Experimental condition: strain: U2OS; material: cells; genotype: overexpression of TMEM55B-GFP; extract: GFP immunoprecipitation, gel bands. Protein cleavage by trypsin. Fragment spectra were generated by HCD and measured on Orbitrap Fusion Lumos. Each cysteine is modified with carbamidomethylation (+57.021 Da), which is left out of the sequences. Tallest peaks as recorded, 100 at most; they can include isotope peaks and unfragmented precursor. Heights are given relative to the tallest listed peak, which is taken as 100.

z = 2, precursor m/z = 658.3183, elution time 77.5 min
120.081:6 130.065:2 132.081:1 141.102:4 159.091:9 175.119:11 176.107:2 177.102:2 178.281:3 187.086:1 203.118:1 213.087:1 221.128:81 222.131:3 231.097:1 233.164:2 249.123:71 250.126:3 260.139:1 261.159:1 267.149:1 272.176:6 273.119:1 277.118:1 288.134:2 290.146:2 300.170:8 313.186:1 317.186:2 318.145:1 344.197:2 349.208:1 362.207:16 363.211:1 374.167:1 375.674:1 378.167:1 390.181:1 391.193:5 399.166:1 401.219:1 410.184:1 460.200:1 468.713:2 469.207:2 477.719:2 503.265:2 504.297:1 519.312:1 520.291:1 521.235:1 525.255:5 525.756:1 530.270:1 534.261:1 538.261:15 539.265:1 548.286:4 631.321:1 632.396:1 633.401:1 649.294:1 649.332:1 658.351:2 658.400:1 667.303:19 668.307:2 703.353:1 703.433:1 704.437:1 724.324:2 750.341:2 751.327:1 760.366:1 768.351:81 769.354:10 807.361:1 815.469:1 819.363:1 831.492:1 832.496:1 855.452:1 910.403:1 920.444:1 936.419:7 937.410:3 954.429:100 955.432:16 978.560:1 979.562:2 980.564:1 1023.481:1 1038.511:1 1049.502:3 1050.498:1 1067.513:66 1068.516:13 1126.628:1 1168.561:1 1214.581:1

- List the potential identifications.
  - TFLWTEFTDR [0.99]

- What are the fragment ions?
  954.429 y7, 221.128 a2, 768.351 y6, 249.123 b2, 1067.513 y8, 667.303 y5, 362.207 b3, 955.432 y7 iso1, 538.261 y4, 1068.516 y8 iso1, 175.119 y1, 769.354 y6 iso1, 159.091 immonium W, 300.170 internal LW, 936.419 y7-H2O, 120.081 immonium F, 272.176 internal LW-CO, 525.255 y8-H2O²⁺, 391.193 y3, 548.286 b4, 1049.502 y8-H2O, 937.410 y7-NH3, 250.126 b2 iso1, 222.131 a2 iso1, 750.341 y6-H2O, 233.164 internal FL-CO, 469.207 y7-NH3²⁺, 344.197 b3-H2O, 290.146 y2, 668.307 y5 iso1, 477.719 y7²⁺, 288.134 internal WT, 468.713 y7-H2O²⁺, 375.674 y6-H2O²⁺, 520.291 a4, 539.265 y4 iso1, 649.294 y5-H2O, 521.235 y4-NH3, 1050.498 y8-H2O iso1, 751.327 y6-NH3, 261.159 internal FL, 374.167 y3-NH3, 401.219 internal LWT, 1214.581 y9, 363.211 b3 iso1, 649.332 b5, 525.756 y8-H2O²⁺ iso1, 760.366 b6-H2O, 273.119 y2-NH3, 534.261 y8²⁺, 378.167 internal TEF, 277.118 internal EF, 260.139 internal WT-CO, 631.321 b5-H2O, 231.097 internal TE, 213.087 internal TE-H2O

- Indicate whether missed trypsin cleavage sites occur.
  No missed cleavages.

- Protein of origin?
  Type 1 phosphatidylinositol 4,5-bisphosphate 4-phosphatase (PIP4P1, Q86T03), residues 180 to 189.